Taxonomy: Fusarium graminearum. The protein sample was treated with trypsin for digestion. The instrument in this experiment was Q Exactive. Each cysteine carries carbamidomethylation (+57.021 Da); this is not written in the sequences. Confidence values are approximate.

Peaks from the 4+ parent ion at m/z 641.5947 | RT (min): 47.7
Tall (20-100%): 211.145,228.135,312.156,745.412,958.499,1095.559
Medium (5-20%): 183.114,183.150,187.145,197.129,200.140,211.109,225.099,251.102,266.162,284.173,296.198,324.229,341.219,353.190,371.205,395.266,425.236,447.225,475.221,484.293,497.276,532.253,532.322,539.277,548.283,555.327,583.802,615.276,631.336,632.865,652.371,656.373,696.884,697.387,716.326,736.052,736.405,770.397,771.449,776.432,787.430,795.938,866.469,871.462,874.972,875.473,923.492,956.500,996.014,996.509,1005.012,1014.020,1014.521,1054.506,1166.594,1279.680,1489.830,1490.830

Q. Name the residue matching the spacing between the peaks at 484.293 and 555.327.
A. With a residue mass of 71.037, alanine (A) matches the gap of 71.034.

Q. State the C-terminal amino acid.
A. Lysine, written K.

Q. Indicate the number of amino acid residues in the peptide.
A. It has 24 residues.

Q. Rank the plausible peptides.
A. LNLPVDYGTTPLLAHSSQTALSHK [very high]

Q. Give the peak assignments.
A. 228.135 b2+; 745.412 y14++; 312.156 int PVD; 958.499 y9+; 1095.559 y10+; 211.145 int LP; 200.140 a2+; 211.109 b2-NH3+; 1166.594 y11+; 548.283 y10++; 183.150 int LP-CO; 1014.521 y19++ M+1; 371.205 y3+; 341.219 b3+; 736.405 y14-H2O++; 871.462 y8+; 197.129 int PV; 875.473 y17++ M+1; 284.173 y2+; 652.371 b6+; 697.387 y13++ M+1; 795.938 y15++; 497.276 y14+++; 324.229 int PLL; 996.509 b19-NH3++; 696.884 y13++; 656.373 y6+; 583.802 y11++; 1014.020 y19++; 475.221 int PVDY; 1279.680 y12+; 484.293 y4+; 395.266 int PLLA; 225.099 int HS; 956.500 y18++; 1490.830 y14+ M+1; 874.972 y17++; 555.327 y5+; 787.430 y15-NH3++; 539.277 y10-H2O++; 266.162 y2-H2O+; 532.322 int PLLAH; 631.336 y12-H2O++; 996.014 b19-H2O++; 1489.830 y14+; 353.190 y3-H2O+